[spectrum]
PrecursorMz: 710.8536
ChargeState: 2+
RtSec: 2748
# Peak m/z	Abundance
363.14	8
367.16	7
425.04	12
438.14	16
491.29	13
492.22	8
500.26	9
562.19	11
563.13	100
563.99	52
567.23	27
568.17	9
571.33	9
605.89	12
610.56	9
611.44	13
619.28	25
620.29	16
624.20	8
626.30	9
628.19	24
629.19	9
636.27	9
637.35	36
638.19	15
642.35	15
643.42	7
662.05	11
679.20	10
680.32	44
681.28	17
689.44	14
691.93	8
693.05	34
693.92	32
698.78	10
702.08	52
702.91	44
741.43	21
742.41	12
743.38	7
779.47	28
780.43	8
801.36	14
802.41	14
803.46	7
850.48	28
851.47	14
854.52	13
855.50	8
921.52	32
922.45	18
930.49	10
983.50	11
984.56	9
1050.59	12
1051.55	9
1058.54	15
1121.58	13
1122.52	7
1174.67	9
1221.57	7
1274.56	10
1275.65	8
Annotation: y_3 at 367.16, y_4 at 438.14, b_5 at 500.26, y_5 at 567.23, y_5 13C at 568.17, b_6 at 571.33, b_7-18 at 624.20, b_7 at 642.35, b_7 13C at 643.42, y_6 at 680.32, y_6 13C at 681.28, prec-18^2 at 702.08, b_8 at 741.43, b_8 13C at 742.41, y_7 at 779.47, y_7 13C at 780.43, y_8 at 850.48, y_8 13C at 851.47, b_9 at 854.52, b_9 13C at 855.50, y_9 at 921.52, y_9 13C at 922.45, b_10 at 983.50, y_10 at 1050.59, y_10 13C at 1051.55, y_11 at 1121.58, y_11 13C at 1122.52, b_13 at 1274.56, b_13 13C at 1275.65
Hits:
1. IGEAEAAVIEAM(diox)GK, high, 90%
Formula: C59H101N15O23S
Theoretical neutral mass: 1419.6915 Da
Precursor error: +0.8 ppm
Precursor neutral mass: 1419.693 Da
Stretches of unproven order: I1-E3, M12-G13

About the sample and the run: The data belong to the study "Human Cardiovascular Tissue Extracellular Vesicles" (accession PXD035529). Recorded for this sample: organism: Homo sapiens; material: carotid artery tissue extracellular vesicles. Digestion of the proteins employed trypsin. Measured on Orbitrap Fusion Lumos (CID). The fragment scans are low resolution (about ±0.5 m/z).